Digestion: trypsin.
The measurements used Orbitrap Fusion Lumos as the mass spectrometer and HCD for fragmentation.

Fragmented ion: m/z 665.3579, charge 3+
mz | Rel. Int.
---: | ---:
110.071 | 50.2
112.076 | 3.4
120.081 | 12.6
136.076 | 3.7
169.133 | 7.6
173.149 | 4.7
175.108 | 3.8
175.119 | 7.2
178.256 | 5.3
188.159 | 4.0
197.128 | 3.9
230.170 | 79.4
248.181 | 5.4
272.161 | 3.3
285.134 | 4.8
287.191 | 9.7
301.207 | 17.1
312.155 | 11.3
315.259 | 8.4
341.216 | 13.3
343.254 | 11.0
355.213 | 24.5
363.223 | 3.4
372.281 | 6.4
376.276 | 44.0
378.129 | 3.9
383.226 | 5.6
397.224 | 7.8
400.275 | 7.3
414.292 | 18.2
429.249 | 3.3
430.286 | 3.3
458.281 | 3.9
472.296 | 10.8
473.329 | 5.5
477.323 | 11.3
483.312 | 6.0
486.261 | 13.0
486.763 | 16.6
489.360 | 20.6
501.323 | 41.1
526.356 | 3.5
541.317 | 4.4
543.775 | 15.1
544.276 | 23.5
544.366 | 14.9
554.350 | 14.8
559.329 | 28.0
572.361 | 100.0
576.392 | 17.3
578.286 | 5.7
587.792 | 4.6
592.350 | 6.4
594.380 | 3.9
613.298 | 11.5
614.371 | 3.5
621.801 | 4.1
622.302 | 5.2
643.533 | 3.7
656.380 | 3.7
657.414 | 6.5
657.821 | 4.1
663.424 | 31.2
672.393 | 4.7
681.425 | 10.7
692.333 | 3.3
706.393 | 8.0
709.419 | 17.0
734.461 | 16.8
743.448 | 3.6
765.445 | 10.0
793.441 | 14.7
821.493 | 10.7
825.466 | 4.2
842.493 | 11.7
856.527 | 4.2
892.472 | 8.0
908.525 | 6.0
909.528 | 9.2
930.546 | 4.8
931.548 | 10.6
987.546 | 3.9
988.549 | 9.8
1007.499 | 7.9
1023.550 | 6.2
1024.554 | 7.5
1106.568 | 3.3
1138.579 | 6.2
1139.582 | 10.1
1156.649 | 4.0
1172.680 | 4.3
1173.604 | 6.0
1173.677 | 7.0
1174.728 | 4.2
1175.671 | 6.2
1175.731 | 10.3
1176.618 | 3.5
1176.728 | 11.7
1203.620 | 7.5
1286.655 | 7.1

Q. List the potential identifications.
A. [TMT6plex]-AISAHFDDSSASSLK[TMT6plex] [99%]

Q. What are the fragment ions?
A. 110.071 -> imm. H; 120.081 -> imm. F; 230.170 -> cleaved tag; 272.161 -> int(ISA); 285.134 -> int(HF); 301.207 -> b1; 355.213 -> b5^2; 376.276 -> y1; 378.129 -> int(FDD); 414.292 -> b2; 473.329 -> a3; 483.312 -> b3-H2O; 486.261 -> b7^2; 489.360 -> y2; 501.323 -> b3; 543.775 -> b8^2; 544.366 -> a4; 554.350 -> b4-H2O; 572.361 -> b4; 576.392 -> y3; 578.286 -> b9-H2O^2; 621.801 -> b10-H2O^2; 622.302 -> b10-H2O^2 M+1; 663.424 -> y4; 681.425 -> a5; 709.419 -> b5; 734.461 -> y5; 821.493 -> y6; 908.525 -> y7; 1023.550 -> y8; 1024.554 -> y8 M+1; 1138.579 -> y9

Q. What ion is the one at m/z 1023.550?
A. The signal at m/z 1023.550 corresponds to y8, namely the last 8 residues (DSSASSLK), charge 1+.

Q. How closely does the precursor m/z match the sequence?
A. Expected m/z 665.3580; deviation -0.2 ppm.

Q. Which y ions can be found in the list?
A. y1, y2, y3, y4, y5, y6, y7, y8 and y9.